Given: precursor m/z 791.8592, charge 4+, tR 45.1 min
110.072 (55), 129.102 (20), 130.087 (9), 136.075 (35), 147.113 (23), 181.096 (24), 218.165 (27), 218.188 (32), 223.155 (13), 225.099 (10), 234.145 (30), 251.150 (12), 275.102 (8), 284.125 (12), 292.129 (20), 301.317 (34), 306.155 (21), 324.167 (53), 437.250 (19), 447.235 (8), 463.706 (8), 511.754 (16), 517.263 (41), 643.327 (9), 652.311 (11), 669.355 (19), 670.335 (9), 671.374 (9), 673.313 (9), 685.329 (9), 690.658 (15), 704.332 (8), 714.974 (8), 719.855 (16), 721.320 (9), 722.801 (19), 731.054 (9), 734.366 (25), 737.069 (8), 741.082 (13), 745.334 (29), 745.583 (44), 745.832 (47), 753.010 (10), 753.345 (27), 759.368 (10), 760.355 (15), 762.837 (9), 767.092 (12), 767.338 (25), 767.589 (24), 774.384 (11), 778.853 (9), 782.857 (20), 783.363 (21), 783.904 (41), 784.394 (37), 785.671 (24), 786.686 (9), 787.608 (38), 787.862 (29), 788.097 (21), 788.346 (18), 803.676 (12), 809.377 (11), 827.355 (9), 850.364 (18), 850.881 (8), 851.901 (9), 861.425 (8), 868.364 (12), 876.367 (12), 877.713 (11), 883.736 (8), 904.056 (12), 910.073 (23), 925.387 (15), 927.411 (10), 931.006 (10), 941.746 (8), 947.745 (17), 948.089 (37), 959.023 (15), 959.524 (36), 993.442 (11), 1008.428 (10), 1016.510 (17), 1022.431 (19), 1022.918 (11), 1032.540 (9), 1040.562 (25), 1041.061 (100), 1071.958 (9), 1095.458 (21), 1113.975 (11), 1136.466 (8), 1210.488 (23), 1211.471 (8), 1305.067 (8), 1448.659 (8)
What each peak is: 147.113 = y1 +K, 234.145 = y2 +S, 517.263 = y5 +PGE, 721.320 = y7 +CT, 850.364 = y8 +E, 1008.428 = y10 +GT, 1095.458 = y11 +S, 1210.488 = y12 +D, 722.801 = y14 2+ +PH, 868.364 = y17 2+ +FGS, 925.387 = y18 2+ +N, 1022.431 = y20 2+ +GH, 1071.958 = y21 2+ +V, 714.974 = y21 3+, 1136.466 = y22 2+ +E, 803.676 = y23 3+ +H, 827.355 = y24 3+ +A, 876.367 = y25 3+ +F, 910.073 = y26 3+ +T, 947.745 = y27 3+ +I, 993.442 = y28 3+ +H, 745.334 = y28 4+, 767.092 = y29 4+ +S, 324.167 = b3 +VSH, 437.250 = b4 +I, 447.235 = b8 2+, 511.754 = b9 2+ +E, 652.311 = b18 3+, 690.658 = b19 3+ +D, 129.102 = y1-H2O, 130.087 = y1-NH3, 1305.067 = y25-H2O 2+, 306.155 = b3-H2O, 851.901 = b16-H2O 2+, 787.608 = prec-NH3 4+, 284.125 = PGE internal, 292.129 = FGS internal, 110.072 = immonium H, 745.583 = y28 4+ isotope, 745.832 = y28 4+ 2nd isotope, 767.338 = y29 4+ isotope, 767.589 = y29 4+ 2nd isotope, 787.862 = prec-NH3 4+ isotope
Sequences that fit:
1. VSHITFAHEVGHNFGSPHDSGTECTPGESK (99%)
PTMs: none
Chemical formula: C135H198N40O47S
Calculated mass: 3163.4054 Da
Mass error: +0.7 ppm
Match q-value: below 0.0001
Order taken from the database: G11-H12, F14-S16, P17-H18, G21-T22, C24-T25, P26-E28

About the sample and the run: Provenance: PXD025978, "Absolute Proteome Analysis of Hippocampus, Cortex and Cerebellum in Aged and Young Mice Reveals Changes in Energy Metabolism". The sample was sourced from Mus musculus. The peptides result from digestion with trypsin. The fragmentation method was HCD, and the measurements were made on Q Exactive HF.